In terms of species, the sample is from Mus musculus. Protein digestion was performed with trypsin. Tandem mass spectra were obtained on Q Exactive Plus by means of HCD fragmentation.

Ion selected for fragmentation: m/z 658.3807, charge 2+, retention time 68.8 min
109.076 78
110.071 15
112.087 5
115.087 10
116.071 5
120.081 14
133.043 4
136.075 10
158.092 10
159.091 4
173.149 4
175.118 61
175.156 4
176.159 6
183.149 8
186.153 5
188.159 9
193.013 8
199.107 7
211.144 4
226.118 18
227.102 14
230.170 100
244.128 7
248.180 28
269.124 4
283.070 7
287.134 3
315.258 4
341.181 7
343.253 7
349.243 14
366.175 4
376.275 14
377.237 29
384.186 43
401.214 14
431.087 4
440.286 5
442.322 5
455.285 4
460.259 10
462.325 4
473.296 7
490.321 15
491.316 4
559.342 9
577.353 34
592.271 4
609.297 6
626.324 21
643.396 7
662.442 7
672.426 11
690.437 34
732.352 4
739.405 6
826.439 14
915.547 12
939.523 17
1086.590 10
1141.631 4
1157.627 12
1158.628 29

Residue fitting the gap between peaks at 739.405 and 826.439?
With a residue mass of 87.032, serine (S) matches the gap of 87.034.

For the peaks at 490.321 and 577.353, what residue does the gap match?
Between the peaks lies a gap of 87.032, matching serine (S), for which the residue mass is 87.032.

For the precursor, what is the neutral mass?
That works out to 1314.747 Da: (m/z − 1.00728) × 2.

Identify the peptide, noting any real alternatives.
1. [+229.1629]-FLSLPQPER, 0.99

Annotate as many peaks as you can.
175.118 (y_1), 401.214 (y_3), 626.324 (y_5), 739.405 (y_6), 826.439 (y_7), 939.523 (y_8), 377.237 (b_1), 490.321 (b_2), 577.353 (b_3), 690.437 (b_4), 915.547 (b_6), 158.092 (y_1-NH3), 287.134 (y_2-NH3), 384.186 (y_3-NH3), 609.297 (y_5-NH3), 559.342 (b_3-H2O), 672.426 (b_4-H2O), 349.243 (a_1), 462.325 (a_2), 662.442 (a_4), 183.149 (int(LP-CO)), 199.107 (int(PE-CO)), 211.144 (int(LP)), 226.118 (int(PQ)), 227.102 (int(PE)), 112.087 (Imm-R-NH3), 120.081 (Imm-F), 230.170 (tag ion)

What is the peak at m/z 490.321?
m/z 490.321 represents b_2, namely the first 2 residues (FL), charge 1+.